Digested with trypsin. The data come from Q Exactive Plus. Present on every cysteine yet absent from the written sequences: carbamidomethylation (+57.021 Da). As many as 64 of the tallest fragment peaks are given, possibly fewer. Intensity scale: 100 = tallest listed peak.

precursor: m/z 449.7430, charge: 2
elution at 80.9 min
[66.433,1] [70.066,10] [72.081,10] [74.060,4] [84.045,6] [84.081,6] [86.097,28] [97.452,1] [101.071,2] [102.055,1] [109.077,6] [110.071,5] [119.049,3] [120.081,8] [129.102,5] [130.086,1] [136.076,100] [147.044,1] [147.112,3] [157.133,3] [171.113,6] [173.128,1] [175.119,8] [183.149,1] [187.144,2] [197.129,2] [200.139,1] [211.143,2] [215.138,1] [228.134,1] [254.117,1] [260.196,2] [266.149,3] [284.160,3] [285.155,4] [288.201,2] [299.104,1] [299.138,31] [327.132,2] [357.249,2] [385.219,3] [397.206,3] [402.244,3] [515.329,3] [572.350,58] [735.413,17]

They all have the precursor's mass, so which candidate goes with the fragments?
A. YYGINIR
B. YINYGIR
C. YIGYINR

Candidate A. A count of matched b and y ions gives 7 for A, 3 for B and 3 for C.

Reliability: 99%
Peak annotations: 136.08 -> imm Y, 572.35 -> y5, 299.14 -> a2, 86.10 -> imm L/I, 735.41 -> y6, 175.12 -> y1, 171.11 -> int GI, 285.16 -> int GIN, 515.33 -> y4, 402.24 -> y3, 385.22 -> y3-NH3, 288.20 -> y2, 327.13 -> b2, 228.13 -> int IN, 200.14 -> int IN-CO